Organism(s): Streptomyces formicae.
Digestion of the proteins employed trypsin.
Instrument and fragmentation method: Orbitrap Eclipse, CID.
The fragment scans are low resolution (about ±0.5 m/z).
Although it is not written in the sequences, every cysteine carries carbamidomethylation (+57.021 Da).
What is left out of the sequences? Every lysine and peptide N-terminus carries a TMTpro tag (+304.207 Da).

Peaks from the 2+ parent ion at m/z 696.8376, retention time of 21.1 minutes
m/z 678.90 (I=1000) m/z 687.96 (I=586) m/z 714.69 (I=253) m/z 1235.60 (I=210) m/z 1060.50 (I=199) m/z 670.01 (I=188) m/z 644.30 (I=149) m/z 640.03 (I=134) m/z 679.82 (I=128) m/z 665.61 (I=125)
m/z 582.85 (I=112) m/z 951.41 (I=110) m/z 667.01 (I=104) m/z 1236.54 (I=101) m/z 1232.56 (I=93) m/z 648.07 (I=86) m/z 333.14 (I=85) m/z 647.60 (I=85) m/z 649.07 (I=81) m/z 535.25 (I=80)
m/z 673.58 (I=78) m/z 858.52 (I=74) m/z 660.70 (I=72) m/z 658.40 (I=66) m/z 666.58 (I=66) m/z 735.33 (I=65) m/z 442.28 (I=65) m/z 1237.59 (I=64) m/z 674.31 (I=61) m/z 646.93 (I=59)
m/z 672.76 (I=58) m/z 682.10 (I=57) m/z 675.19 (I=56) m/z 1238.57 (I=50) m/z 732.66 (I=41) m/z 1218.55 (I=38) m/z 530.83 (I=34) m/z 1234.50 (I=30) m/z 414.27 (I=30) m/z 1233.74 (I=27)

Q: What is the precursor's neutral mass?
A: By the relation M = (m/z − 1.00728) × 2, M is 1391.661 Da.

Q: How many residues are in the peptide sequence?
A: It contains 10 residues.

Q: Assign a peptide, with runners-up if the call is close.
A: HSEAESDASR
Reliability: very high, 99%

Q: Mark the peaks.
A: y3 333.14 | a1 414.27 | b1 442.28 | b7++ 530.83 | y5 535.25 | b3 658.40 | precursor-H2O++ 687.96 | y7 735.33 | b5 858.52 | y9 951.41 | b7 1060.50 | b9 1218.55

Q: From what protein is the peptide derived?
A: UvrABC system protein A (uvrA, A0A291Q5X3), residues 390 to 399.

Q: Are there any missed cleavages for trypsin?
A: No missed cleavages.